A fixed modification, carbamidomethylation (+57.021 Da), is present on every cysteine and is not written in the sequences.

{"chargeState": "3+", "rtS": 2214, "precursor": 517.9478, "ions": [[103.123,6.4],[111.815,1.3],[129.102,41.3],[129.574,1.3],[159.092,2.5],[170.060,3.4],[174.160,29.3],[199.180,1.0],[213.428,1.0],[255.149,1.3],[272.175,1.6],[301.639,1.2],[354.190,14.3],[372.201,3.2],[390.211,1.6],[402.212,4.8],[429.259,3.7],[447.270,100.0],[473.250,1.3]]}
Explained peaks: {"y1-H2O": 129.102, "immonium W": 159.092, "a2": 272.175}
What it could be:
#1 WLILDHNQLTNGK, 60%

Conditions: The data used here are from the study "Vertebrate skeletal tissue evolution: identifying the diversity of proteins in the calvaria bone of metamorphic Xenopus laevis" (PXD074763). The sample is from Xenopus laevis. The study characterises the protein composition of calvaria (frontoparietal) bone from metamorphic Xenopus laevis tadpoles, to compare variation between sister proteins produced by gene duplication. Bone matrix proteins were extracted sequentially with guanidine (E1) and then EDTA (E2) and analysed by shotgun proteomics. Proteins were digested with trypsin. Run on Q Exactive HF-X, fragmented with HCD.